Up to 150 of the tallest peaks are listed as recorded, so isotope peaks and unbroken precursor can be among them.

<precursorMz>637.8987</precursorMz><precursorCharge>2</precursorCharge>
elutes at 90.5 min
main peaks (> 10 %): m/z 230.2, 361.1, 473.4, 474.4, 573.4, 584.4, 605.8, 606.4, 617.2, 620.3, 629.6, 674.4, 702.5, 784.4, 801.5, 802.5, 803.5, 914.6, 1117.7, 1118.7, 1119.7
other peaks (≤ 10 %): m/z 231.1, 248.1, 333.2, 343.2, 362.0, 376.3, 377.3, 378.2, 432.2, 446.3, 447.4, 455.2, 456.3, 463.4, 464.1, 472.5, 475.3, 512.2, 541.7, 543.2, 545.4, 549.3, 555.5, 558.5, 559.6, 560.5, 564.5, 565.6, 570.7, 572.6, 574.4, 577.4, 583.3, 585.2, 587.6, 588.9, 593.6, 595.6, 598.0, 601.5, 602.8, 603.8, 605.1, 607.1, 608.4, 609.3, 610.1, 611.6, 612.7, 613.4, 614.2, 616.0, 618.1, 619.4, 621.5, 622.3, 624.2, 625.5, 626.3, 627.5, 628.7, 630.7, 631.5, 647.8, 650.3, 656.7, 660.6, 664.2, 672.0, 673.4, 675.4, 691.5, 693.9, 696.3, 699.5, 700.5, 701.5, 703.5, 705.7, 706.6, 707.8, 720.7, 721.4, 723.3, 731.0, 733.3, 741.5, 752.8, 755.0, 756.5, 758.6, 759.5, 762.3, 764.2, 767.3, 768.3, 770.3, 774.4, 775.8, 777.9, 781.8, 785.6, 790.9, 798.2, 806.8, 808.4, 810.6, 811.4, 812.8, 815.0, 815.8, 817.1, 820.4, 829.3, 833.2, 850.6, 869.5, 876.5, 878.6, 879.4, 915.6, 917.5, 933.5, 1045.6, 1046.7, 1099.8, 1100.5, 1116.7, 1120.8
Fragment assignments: 376.3 [y1]; 473.4 [y2]; 601.5 [y3]; 702.5 [y4]; 801.5 [y5]; 914.6 [y6]; 361.1 [b1]; 573.4 [b3]; 674.4 [b4]; 802.5 [b5]; 584.4 [y3-NH3]; 784.4 [b5-H2O]; 333.2 [a1]; 446.3 [a2]; 545.4 [a3]; 362.0 [b1 iso1]; 377.3 [y1 iso1]; 574.4 [b3 iso1]; 585.2 [y3-NH3 iso1]; 675.4 [b4 iso1]; 703.5 [y4 iso1]; 785.6 [b5-H2O iso1]; 803.5 [b5 iso1]; 915.6 [y6 iso1]
Peptide: [TMT6plex]-MIVTQPK[TMT6plex]
Reliability: secure, 99%
Not ruled out: nothing close
Modifications: a TMT 6/10/11-plex tag on the N-terminus and a TMT 6/10/11-plex tag on K7
Chemical formula: C52[13C]8H105N11[15N]2O14S
Calculated mass: 1273.7834 Da
Mass error: -0.4 ppm
Matched intensity: 41%
Backbone bonds with an ion: 6 of 6
Order not shown by the fragments: none

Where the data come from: In terms of species, the sample is from Homo sapiens. Peptides were produced with trypsin as the protease. Spectra were recorded on Orbitrap Fusion using CID fragmentation. Fragment masses are of low resolution, good to about 0.5 m/z.